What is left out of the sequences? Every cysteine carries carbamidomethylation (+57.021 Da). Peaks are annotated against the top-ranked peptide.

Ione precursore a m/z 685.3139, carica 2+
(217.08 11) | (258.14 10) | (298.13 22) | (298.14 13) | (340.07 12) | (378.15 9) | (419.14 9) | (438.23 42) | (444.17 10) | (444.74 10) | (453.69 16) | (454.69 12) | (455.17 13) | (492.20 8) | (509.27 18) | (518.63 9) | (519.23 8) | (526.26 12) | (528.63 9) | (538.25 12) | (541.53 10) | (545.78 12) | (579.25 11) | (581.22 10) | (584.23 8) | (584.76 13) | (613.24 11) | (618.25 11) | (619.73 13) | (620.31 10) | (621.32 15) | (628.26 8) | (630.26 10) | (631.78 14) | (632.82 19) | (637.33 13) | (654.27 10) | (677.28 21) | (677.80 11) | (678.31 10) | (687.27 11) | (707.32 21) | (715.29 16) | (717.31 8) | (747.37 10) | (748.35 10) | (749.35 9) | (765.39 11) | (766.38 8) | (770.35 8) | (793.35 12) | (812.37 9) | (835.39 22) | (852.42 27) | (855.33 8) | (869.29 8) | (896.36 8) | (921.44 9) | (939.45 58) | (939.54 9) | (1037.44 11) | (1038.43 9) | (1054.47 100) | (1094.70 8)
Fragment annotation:
438.23 → y3
509.27 → y4
637.33 → y5
765.39 → y6
852.42 → y7
939.45 → y8
1054.47 → y9
217.08 → b2
258.14 → y2-NH3
620.31 → y5-NH3
748.35 → y6-NH3
835.39 → y7-NH3
921.44 → y8-H2O
1037.44 → y9-NH3
519.23 → y9-NH3++
298.14 → b3-H2O
715.29 → b7-H2O
Suggested sequence: DTVDSSQQAYQK
How sure: confident
Modified residues: none
Theoretical neutral mass: 1368.6157 Da
Precursor error: -1.8 ppm
Intensity explained: 42%
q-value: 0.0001
Protein: Tyrosine 3-monooxygenase/tryptophan 5-monooxygenase activation protein beta (ywhaba, A0A8C9ZM86)
Protein positions: 140-151

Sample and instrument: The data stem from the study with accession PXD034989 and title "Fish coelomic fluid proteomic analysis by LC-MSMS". Enzymatic digestion was performed using trypsin. MS used: timsTOF Pro.